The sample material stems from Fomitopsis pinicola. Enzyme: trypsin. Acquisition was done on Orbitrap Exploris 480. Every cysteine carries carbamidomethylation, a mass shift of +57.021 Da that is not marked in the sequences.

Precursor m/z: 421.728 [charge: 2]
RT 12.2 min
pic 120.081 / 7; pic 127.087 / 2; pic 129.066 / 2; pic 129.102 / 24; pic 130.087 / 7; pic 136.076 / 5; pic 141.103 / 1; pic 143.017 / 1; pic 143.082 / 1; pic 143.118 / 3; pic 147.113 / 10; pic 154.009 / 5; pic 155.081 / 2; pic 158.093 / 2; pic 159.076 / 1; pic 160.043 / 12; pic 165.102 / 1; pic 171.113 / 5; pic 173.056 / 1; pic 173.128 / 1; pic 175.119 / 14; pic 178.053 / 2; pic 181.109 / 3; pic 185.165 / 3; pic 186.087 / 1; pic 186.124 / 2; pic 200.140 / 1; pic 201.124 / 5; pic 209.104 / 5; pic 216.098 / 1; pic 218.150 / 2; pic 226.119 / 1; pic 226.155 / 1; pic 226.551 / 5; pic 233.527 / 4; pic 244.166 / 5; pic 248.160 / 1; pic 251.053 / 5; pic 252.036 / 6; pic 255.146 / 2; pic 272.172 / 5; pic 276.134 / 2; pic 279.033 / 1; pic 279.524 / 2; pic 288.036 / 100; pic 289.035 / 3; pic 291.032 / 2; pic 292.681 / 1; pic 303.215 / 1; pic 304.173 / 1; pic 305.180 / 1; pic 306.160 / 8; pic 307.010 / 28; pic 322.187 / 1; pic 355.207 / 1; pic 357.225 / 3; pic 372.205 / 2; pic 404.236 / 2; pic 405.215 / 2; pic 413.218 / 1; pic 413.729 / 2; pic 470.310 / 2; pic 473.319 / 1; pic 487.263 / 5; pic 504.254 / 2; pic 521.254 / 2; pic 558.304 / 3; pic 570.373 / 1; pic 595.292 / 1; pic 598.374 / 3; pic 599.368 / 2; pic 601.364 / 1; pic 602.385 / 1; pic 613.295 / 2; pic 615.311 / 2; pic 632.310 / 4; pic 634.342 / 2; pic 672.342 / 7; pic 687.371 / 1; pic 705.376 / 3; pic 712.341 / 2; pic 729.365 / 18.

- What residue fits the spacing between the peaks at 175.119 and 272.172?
  The observed gap, 97.053, agrees with the residue mass of proline (P), 97.053.

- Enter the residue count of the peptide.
  The peptide has 8 residues.

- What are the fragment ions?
  y1 175.119 | y2 272.172 | y4 487.263 | y6 672.342 | y7 729.365 | b2 171.113 | y1-17 158.093 | y2-17 255.146 | y7-17 712.341 | a2 143.118 | a3 200.140 | precursor-17^2 413.218

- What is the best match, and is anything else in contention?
  1. LGGQSQPR	0.99